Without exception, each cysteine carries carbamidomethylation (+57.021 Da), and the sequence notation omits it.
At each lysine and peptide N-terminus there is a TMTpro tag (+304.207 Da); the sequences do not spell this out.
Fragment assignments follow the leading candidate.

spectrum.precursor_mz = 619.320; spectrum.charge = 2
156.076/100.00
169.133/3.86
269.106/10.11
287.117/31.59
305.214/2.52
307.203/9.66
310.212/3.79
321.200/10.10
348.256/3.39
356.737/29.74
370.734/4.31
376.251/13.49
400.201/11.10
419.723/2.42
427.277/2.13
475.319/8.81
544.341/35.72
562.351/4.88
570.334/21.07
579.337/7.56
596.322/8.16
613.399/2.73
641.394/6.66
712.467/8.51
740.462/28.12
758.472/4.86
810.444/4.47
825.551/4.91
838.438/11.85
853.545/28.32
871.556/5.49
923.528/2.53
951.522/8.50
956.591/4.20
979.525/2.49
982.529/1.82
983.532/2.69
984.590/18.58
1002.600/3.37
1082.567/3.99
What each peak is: 156.076: y1 +H, 287.117: y2 +M, 400.201: y3 +L, 596.322: y5 +PV, 376.251: b1 +A, 475.319: b2 +V, 838.438: b5 +S[+79.9663]PV, 951.522: b6 +L, 1082.567: b7 +M, 269.106: y2-H2O, 544.341: b3-H3PO4, 641.394: b4-H3PO4, 740.462: b5-H3PO4, 853.545: b6-H3PO4, 984.590: b7-H3PO4, 348.256: a1, 810.444: a5, 923.528: a6, 570.334: parent-H3PO4(2+), 310.212: internal-PVL, 305.214: intact tag
First choice: AVS[+79.9663]PVLMH
Certainty: 99%
PTMs: phosphorylation on S3; Elemental formula: C46[13C]7H90N11[15N]2O16PS; Share of listed intensity explained: 76%; Backbone bonds with an ion: 6 of 7; Protein match: Zinc finger protein 608 (ZNF608, Q9ULD9); Cleavage: one end was not made by the enzyme

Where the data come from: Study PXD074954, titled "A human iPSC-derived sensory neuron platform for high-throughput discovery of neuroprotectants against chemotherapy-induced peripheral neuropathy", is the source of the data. The analysed material came from Homo sapiens. The sample: run type: fraction series; extract: Fe-NTA phosphopeptide enrichment; fraction: 4. Digestion of the proteins employed trypsin. How were the spectra acquired? On Orbitrap Ascend, using HCD.